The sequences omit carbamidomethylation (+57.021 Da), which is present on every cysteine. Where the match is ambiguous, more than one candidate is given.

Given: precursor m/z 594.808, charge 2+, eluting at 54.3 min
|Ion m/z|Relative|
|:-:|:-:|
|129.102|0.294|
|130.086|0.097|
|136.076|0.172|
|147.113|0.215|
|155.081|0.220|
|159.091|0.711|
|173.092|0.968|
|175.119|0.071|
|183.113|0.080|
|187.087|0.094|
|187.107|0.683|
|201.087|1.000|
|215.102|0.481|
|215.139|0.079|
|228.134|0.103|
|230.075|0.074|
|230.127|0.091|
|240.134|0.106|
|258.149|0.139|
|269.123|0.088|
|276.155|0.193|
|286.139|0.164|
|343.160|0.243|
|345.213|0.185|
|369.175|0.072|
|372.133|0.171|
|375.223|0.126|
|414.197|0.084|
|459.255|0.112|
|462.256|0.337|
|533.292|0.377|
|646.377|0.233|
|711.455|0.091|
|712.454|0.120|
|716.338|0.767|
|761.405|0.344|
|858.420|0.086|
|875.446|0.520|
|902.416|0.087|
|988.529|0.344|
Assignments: [(129.102, "y1-18"), (130.086, "y1-17"), (147.113, "y1"), (173.092, "a2"), (187.107, "internal SV"), (201.087, "b2"), (228.134, "internal LN"), (230.075, "internal ND"), (276.155, "y2"), (343.160, "internal LND"), (375.223, "y3"), (414.197, "internal NDLA"), (462.256, "y4"), (533.292, "y5"), (646.377, "y6"), (761.405, "y7"), (858.420, "y8-17"), (875.446, "y8"), (988.529, "y9")]
Top hit: AELNDLASVEK
Reliability: 99%
Runners-up: nothing close
Modifications: none | Elemental formula: C50H85N13O20 | Theoretical neutral mass: 1187.6034 Da | Bonds covered: 9 of 10 | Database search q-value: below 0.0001 | Source protein: Acetylornithine aminotransferase (argD, Q1LJE1) | Location: 164-174 | Protein's organism: Cupriavidus metallidurans | Observed mass: 1187.601 Da
Apparently also in the isolation window: DVAWPCNPTK [z=2] - b2 215.102, b3 286.139, y3 345.213, y4 459.255, y6 716.338, y7 902.416

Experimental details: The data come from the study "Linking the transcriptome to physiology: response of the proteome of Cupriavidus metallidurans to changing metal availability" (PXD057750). organism=Cupriavidus metallidurans CH34. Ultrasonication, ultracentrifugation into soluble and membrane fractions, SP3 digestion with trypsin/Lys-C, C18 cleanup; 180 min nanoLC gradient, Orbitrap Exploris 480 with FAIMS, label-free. The sample: medium: Tris-buffered mineral salt medium with sodium gluconate. The protease here was trypsin. How were the spectra acquired? On Orbitrap Exploris 480, using HCD.